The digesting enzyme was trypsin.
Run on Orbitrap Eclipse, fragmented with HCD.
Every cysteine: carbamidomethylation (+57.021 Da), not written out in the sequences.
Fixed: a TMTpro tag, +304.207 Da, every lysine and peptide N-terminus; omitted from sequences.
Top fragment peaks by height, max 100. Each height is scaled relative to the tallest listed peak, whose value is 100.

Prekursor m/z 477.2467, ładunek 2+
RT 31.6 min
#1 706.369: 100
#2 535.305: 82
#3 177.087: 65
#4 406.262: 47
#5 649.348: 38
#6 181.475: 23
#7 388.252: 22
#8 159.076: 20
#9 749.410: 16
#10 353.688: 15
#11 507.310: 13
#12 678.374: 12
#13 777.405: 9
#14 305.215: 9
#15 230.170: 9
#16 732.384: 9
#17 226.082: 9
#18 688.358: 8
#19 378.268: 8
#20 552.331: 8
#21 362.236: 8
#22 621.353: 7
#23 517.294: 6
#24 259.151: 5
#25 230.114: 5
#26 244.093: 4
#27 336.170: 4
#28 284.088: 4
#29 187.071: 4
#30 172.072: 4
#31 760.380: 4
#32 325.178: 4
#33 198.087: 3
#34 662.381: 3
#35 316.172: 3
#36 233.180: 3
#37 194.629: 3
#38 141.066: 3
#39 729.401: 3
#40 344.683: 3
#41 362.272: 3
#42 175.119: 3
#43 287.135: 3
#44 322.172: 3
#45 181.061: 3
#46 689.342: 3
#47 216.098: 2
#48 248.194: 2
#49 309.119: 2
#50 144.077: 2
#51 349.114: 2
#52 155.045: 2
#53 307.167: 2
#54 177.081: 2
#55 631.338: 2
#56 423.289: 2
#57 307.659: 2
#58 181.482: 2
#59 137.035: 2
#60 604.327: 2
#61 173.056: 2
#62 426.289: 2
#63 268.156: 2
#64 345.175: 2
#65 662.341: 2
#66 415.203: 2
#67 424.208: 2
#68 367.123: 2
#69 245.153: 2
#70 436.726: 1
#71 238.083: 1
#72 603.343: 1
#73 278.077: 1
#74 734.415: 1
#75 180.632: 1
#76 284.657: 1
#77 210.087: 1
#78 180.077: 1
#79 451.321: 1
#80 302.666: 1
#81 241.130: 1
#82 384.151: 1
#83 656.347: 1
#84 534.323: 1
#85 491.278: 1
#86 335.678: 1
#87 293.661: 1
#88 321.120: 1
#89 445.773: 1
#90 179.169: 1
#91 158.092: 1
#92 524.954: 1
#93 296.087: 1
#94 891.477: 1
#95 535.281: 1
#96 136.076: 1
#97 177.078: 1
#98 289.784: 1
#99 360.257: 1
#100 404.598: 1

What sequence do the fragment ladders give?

Precursor m/z 477.2467, charge 2+, neutral mass 952.479 Da.

Series: b; read from: N-terminus; start: a proton (1.007):
b1 406.262: +405.255 = T with the terminal +304.21
b2 535.305: +129.043 = E
b3 649.348: +114.043 = N
b4 706.369: +57.021 = G
b5 777.405: +71.036 = A
Step from the last b ion to MH+ less water: 158.07 = a gap consistent with A + S, or G + T

These steps get as far as TENGA<gap 158.07>, leaving the gaps open.

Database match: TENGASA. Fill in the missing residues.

SA accounts for the 158.07 gap (calc. 158.069).
Peptide mass: 952.479 Da (calculated).

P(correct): 85%
Peaks accounted for: 144.077 (NG-CO internal) | 159.076 (y2-H2O) | 172.072 (NG internal) | 177.087 (y2) | 198.087 (GAS-H2O internal) | 216.098 (GAS internal) | 226.082 (EN-H2O internal) | 230.114 (y3-H2O) | 244.093 (EN internal) | 287.135 (y4-H2O) | 305.215 (tag ion) | 378.268 (a1) | 406.262 (b1) | 507.310 (a2) | 517.294 (b2-H2O) | 535.305 (b2) | 621.353 (a3) | 631.338 (b3-H2O) | 649.348 (b3) | 678.374 (a4) | 688.358 (b4-H2O) | 689.342 (b4-NH3) | 706.369 (b4) | 749.410 (a5) | 760.380 (b5-NH3) | 777.405 (b5)